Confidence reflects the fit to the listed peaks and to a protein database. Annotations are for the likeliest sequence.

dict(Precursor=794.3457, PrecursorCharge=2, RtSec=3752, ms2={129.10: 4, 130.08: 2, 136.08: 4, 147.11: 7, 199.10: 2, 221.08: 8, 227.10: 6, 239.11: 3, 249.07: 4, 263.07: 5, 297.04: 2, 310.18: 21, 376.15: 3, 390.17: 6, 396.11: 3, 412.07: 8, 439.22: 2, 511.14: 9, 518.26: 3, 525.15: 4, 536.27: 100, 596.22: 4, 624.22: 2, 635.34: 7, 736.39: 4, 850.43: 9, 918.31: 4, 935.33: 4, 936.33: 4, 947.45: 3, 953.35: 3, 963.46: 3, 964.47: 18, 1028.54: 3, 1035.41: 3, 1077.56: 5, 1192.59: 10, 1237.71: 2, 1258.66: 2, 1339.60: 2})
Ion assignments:
* 147.11 = y1
* 310.18 = y2
* 439.22 = y3
* 536.27 = y4
* 635.34 = y5
* 736.39 = y6
* 850.43 = y7
* 964.47 = y8
* 1077.56 = y9
* 1192.59 = y10
* 249.07 = b2
* 396.11 = b3
* 511.14 = b4
* 624.22 = b5
* 953.35 = b8
* 130.08 = y1-NH3
* 518.26 = y4-H2O
* 947.45 = y8-NH3
* 936.33 = b8-NH3
* 221.08 = a2
* 596.22 = a5
* 227.10 = internal-PE
* 263.07 = internal-M[Oxidation]D
* 376.15 = internal-M[Oxidation]DL
* 390.17 = internal-PEY
* 412.07 = internal-C[Methylthio]M[Oxidation]D
* 525.15 = internal-C[Methylthio]M[Oxidation]DL
* 136.08 = Y immonium
Sequences that fit:
1. VC[Methylthio]M[Oxidation]DLNNTVPEYK (confidence 0.99)
Mods: methylthio (MMTS) blocking on C2 and oxidation on M3 | Molecular formula: C66H106N16O23S3 | Theoretical neutral mass: 1586.6779 Da | Precursor error: -0.7 ppm | Intensity explained: 89% | Bonds covered: 11 of 12 | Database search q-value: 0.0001 | Taxon: Rattus norvegicus | Stretches of unproven order: V1-C2

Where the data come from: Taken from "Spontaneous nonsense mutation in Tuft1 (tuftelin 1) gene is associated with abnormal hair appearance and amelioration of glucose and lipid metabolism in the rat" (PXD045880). The analysed material came from Rattus norvegicus. Experimental condition: strain: BXH6 recombinant inbred; material: liver; genotype: Tuft1 nonsense mutant. Digested with trypsin. Instrument: Orbitrap Exploris 480, HCD.